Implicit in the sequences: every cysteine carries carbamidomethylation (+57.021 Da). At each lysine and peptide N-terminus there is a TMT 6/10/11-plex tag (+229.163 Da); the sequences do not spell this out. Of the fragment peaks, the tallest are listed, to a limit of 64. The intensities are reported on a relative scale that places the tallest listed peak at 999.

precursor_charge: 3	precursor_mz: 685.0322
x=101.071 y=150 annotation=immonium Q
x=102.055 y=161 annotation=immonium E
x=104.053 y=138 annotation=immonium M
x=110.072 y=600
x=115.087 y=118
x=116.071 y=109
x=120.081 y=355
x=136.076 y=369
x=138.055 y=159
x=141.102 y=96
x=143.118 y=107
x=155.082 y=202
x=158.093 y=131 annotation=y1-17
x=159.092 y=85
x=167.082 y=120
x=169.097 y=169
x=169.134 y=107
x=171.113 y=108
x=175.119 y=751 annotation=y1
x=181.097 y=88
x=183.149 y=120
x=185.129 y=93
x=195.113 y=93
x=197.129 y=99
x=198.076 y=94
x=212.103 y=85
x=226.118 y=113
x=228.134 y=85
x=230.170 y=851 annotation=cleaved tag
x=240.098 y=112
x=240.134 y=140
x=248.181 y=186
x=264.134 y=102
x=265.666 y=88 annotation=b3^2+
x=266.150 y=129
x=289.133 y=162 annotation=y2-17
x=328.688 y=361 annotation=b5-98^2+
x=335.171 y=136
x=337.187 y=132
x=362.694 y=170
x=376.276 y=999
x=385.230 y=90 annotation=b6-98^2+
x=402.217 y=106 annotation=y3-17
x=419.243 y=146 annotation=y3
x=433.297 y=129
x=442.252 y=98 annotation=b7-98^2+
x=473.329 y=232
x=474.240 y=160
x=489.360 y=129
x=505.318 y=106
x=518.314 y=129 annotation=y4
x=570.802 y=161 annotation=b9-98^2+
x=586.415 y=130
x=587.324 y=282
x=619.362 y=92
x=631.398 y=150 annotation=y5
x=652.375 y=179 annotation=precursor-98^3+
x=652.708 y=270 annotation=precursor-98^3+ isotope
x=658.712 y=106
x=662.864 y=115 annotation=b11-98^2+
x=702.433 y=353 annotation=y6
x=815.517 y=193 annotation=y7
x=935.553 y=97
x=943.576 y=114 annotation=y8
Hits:
#1 GSRGS[Phospho]LNEQIALVLMR, probability 95%
#2 GS[Phospho]RGSLNEQIALVLMR, probability 5%
Same sequence; the site is what is uncertain.
Mods: phosphorylation on S5
Elemental formula: C81[13C]4H151N25[15N]O28PS
Calculated monoisotopic mass: 2052.0754 Da
Share of listed intensity explained: 41%
Bonds covered: 8 of 15
Protein match: Acyl-CoA-binding domain-containing protein 5 (ACBD5, Q5T8D3)
Organism: Homo sapiens
Measured neutral mass: 2052.075 Da
Order not shown by the fragments: G1-R3, G4-E8, L14-M15

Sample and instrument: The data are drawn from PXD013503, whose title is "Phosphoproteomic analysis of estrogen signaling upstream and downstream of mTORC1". Material from Homo sapiens was analysed. Conditions of this sample: strain: MCF-7; material: cells; mixed conditions: estrogen; estrogen plus rapamycin. Acquisition was done on Q Exactive.